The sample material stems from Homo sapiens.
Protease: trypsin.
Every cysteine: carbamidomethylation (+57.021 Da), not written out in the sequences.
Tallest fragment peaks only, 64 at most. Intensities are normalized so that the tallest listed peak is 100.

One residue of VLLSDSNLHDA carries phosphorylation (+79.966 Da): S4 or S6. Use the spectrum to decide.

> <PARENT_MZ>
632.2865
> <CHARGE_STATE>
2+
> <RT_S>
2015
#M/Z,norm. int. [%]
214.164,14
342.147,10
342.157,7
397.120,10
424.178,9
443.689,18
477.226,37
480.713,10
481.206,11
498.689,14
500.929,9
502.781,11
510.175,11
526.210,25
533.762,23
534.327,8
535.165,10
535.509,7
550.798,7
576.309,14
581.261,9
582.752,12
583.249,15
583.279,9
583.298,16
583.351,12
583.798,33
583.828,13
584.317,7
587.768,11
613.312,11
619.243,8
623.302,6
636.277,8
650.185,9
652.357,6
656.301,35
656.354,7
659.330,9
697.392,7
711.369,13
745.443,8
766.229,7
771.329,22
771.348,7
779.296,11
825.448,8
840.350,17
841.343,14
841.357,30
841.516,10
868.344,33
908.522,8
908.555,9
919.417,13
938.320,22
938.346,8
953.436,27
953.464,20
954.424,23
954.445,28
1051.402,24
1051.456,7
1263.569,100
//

The ion evidence from y6 at 656.301 and y7 at 771.329 matches a modified S4 and not a modification on S6. The site is S4, and the peptide is written VLLS(ph)DSNLHDA.

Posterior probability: 99%
Fragment assignments:
precursor 1263.569
y9-H3PO4^2+ 477.226
y6 656.301
y9-H3PO4 13C 954.445
y9-H3PO4 953.436
y9^2+ 526.210
y9 1051.402
y10-H3PO4^2+ 533.762
y8 938.320
y7 771.329
y8-H3PO4 840.350
precursor-H3PO4^2+ 583.298
y10^2+ 13C 583.249
b7-H3PO4 711.369
y10^2+ 582.752
b10^2+ 587.768
y3 342.147